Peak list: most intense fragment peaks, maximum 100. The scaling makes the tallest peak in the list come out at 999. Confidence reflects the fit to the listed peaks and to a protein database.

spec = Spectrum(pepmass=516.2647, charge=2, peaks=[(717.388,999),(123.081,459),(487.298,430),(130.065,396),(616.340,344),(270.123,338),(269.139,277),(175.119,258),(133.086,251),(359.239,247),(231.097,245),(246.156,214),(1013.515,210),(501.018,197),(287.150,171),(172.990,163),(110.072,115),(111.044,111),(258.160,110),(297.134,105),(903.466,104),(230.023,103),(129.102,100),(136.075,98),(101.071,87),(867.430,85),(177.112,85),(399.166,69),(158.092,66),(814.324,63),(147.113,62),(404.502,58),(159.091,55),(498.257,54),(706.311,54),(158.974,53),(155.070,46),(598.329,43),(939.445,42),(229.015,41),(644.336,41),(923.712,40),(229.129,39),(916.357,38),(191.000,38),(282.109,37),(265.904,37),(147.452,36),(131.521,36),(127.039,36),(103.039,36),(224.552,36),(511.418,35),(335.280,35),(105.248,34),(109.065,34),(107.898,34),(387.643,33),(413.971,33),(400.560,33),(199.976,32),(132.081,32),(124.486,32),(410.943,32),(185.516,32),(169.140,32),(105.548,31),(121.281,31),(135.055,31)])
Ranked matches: {"QWTEQLAR": "almost certain"}
Formula: C45H70N14O14
Explained intensity: 43%
Cleavages seen: 7 of 7
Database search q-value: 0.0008
Organism: Synechocystis sp.
Order not shown by the fragments: none
Fragment ions: {"175.119": "y1", "246.156": "y2", "359.239": "y3", "487.298": "y4", "616.340": "y5", "717.388": "y6", "903.466": "y7", "158.092": "y1-NH3", "229.129": "y2-NH3", "598.329": "y5-H2O", "297.134": "b2-H2O", "399.166": "b3-NH3", "101.071": "a1", "287.150": "a2", "231.097": "TE internal", "159.091": "imm. W"}

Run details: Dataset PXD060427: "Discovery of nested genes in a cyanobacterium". Sample organism: Synechocystis sp. PCC 6803. Sample details: strain: PCC 6803 wild type; material: cells; genotype: wild type carrying rhamnose-inducible FLAG-tagged protein plasmid; medium: CD medium, high-density cultivation; time: 24 h after rhamnose induction; extract: anti-FLAG co-immunoprecipitation eluate. Proteins were cut into peptides with trypsin. Note that the instrument was Q Exactive HF. The peak lists were processed by MaxQuant, which moves fragments of known charge to their 1+ m/z.